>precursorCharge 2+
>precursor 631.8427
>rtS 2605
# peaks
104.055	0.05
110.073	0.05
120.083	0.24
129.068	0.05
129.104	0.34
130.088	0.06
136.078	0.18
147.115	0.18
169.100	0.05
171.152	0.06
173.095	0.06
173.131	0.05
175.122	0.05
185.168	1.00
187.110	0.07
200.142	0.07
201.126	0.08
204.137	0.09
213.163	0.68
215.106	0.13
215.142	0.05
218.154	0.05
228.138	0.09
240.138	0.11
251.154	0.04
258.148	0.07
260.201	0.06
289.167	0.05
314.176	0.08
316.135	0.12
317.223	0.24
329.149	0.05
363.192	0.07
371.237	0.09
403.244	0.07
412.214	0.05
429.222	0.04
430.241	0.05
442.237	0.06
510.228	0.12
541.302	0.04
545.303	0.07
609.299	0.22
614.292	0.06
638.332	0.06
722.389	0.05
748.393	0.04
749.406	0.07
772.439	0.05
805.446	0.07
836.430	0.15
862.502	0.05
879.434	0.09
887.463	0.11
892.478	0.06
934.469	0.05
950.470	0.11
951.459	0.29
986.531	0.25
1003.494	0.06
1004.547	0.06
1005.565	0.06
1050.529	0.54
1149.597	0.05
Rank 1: IVVDNIVM(ox)SEK (good)
Modified residues: oxidation on M8
Elemental formula: C54H95N13O19S
Precursor error: +9.5 ppm
Explained intensity: 63%
Bond coverage: 9 of 10
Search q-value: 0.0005
Neutral mass: 1261.671 Da
Order not fixed by the main ion series: S9-E10
Matched peaks: imm M at 104.055, y1-H2O+ at 129.104, y1-NH3+ at 130.088, y1+ at 147.115, a2+ at 185.168, int. VD-CO at 187.110, int. NI-CO at 200.142, b2+ at 213.163, int. VD at 215.106, int. NI at 228.138, y2-H2O+ at 258.148, int. VVD at 314.176, int. VDN at 329.149, y3+ at 363.192, int. VDNI at 442.237, y4+ at 510.228, b5+ at 541.302, y5-CH4SO+ at 545.303, y5+ at 609.299, y6+ at 722.389, y7+ at 836.430, y8-CH4SO+ at 887.463, y8+ at 951.459, y9-CH4SO+ at 986.531, y9+ at 1050.529, y10+ at 1149.597

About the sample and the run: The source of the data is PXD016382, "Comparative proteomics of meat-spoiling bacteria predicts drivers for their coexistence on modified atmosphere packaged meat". Recorded for this sample: material: bacterial cells; medium: meat simulation medium; time: exponential growth phase. Proteins were digested with trypsin. MS/MS on Q Exactive HF-X, fragmentation by HCD.